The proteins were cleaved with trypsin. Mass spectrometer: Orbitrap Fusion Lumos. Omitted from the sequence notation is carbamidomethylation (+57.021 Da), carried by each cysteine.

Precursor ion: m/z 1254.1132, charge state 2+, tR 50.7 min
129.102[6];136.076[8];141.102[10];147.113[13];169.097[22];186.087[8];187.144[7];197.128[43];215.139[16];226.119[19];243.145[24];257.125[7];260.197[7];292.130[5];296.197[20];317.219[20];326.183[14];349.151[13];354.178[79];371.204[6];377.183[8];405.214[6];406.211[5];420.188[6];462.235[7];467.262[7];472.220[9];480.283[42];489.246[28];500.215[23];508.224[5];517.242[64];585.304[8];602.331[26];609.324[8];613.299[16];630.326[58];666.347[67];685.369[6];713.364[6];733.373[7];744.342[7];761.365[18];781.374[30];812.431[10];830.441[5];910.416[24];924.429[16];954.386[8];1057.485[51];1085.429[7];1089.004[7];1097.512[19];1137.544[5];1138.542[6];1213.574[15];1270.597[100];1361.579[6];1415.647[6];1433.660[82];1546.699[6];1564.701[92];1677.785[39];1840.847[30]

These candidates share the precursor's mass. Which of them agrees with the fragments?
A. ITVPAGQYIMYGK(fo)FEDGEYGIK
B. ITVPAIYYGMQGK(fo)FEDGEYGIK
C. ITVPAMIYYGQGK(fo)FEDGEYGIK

Answer: A (ITVPAGQYIMYGK(fo)FEDGEYGIK). The b and y ion matches total 18 for A, 13 for B and 13 for C.

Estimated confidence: 0.90
What each peak is: y11 = 1270.597, y13 = 1564.701, y12 = 1433.660, int. PAGQ = 354.178, y6 = 666.347, int. PAGQY = 517.242, int. PAGQYI = 630.326, y9 = 1057.485, b2-H2O = 197.128, y4 = 480.283, y14 = 1677.785, y15 = 1840.847, y7 = 781.374, y8 = 910.416, int. PA = 169.097, b3-H2O = 296.197, y3 = 317.219, y19++ = 1097.512, int. PAG = 226.119, b2 = 215.139, y10 = 1213.574, y1 = 147.113, int. GQY = 349.151, b8-H2O = 812.431, int. PA-CO = 141.102, Imm-Y = 136.076, y5 = 609.324, int. YGK(fo) = 377.183, int. GQ = 186.087, y2 = 260.197, int. GQYI = 462.235, a2 = 187.144, int. AGQ = 257.125, y19-NH3++ = 1089.004, int. QYI = 405.214, y1-H2O = 129.102, y13-H2O = 1546.699, int. AGQY = 420.188, y12-H2O = 1415.647, y20-NH3++ = 1138.542, b8 = 830.441, int. QY = 292.130, int. MYGK(fo) = 508.224